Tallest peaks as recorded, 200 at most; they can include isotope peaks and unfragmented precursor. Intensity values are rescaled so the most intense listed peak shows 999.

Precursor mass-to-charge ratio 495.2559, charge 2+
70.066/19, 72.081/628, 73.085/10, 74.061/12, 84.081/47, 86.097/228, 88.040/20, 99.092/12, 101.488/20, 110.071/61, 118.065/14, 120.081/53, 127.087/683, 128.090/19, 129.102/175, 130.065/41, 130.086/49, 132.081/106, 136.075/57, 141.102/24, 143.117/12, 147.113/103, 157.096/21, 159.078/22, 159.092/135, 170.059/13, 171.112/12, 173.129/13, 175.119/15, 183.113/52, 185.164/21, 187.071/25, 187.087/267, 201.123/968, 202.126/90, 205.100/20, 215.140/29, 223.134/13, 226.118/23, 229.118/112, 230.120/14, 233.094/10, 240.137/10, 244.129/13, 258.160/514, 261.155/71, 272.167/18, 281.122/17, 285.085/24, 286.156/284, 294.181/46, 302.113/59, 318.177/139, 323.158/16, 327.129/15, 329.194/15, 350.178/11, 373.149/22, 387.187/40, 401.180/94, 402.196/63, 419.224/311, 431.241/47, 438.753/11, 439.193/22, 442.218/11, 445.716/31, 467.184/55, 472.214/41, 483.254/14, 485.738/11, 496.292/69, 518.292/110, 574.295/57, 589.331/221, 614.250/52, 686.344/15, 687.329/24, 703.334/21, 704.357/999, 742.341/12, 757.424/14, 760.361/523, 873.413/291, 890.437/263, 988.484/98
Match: VWDAVTGNK
Estimated confidence: almost certain, 99%
Explained intensity: 66%
Order not fixed by the main ion series: none
Interpreted peaks: 147.113 [y1], 261.155 [y2], 318.177 [y3], 419.224 [y4], 518.292 [y5], 589.331 [y6], 704.357 [y7], 890.437 [y8], 445.716 [y8^2+], 286.156 [b2], 401.180 [b3], 472.214 [b4], 129.102 [y1-18], 130.086 [y1-17], 244.129 [y2-17], 402.196 [y4-17], 686.344 [y7-18], 687.329 [y7-17], 873.413 [y8-17], 258.160 [a2], 143.117 [internal-AV-28], 159.078 [internal-TG], 171.112 [internal-AV], 173.129 [internal-VT-28], 183.113 [internal-VT-18], 187.071 [internal-DA], 201.123 [internal-VT], 302.113 [internal-WD], 373.149 [internal-WDA], 387.187 [internal-DAVT], 72.081 [Imm-V], 74.061 [Imm-T], 84.081 [Imm-K-17], 88.040 [Imm-D], 159.092 [Imm-W], 73.085 [Imm-V iso1], 202.126 [internal-VT iso1]

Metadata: The sample comes from Arabidopsis thaliana. Sample conditions: strain: Col-0; material: root; treatment: biotin 150 µM, 1 h; extract: streptavidin pull-down of biotinylated proteins. Digested with trypsin. Recorded on Q Exactive HF. Peaks come from MaxQuant's processed lists, in which most multiply charged fragments are given as 1+.